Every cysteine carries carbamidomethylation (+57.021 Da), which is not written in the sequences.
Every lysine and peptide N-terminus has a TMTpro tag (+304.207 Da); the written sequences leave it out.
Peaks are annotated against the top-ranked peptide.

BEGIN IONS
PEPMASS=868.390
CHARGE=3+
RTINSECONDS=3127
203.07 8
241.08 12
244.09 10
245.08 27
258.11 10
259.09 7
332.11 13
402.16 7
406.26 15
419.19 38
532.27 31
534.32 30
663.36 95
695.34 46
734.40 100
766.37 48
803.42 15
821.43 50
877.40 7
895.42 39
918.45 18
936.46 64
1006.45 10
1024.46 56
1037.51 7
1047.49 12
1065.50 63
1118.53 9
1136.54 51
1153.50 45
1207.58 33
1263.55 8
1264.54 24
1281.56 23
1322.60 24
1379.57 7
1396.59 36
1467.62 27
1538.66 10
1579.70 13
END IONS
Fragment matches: 419.19 y(3) +RED, 532.27 y(4) +L, 695.34 y(5) +Y, 766.37 y(6) +A, 895.42 y(7) +E, 1024.46 y(8) +E, 1153.50 y(9) +E, 1281.56 y(10) +Q, 1396.59 y(11) +D, 1467.62 y(12) +A, 1538.66 y(13) +A, 406.26 b(1) +T, 534.32 b(2) +Q, 663.36 b(3) +E, 734.40 b(4) +A, 821.43 b(5) +S, 936.46 b(6) +D, 1065.50 b(7) +E, 1136.54 b(8) +A, 1207.58 b(9) +A, 1322.60 b(10) +D, 1579.70 b(12) +QE, 245.08 y(2)-H2O, 402.16 y(3)-NH3, 877.40 y(7)-H2O, 1006.45 y(8)-H2O, 1263.55 y(10)-H2O, 1264.54 y(10)-NH3, 1379.57 y(11)-NH3, 803.42 b(5)-H2O, 918.45 b(6)-H2O, 1047.49 b(7)-H2O, 1118.53 b(8)-H2O, 1037.51 a(7), 203.07 internal-SD, 241.08 internal-EE-H2O, 244.09 internal-DQ, 258.11 internal-QE, 259.09 internal-EE, 332.11 internal-SDE
Suggested sequence: TQEASDEAADQEEEAYLRED
Estimated confidence: near certain
Chemical formula: C100[13C]7H164N26[15N]2O47
Calculated mass: 2602.1479 Da
Bonds covered: 17 of 19
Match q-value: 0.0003
From protein: Direct IAP-binding protein with low pI (Diablo, F7F5S4)
Protein positions: 234-253
Protein's organism: Rattus norvegicus
Measured neutral mass: 2602.148 Da

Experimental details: The biological material was derived from Rattus norvegicus. The sample: material: hippocampus; time: aged (70 weeks old at start); tmt mix: ethanol gavage and water gavage rats; fraction: 15. The digest was prepared with trypsin. Tandem mass spectra were obtained on Q Exactive HF.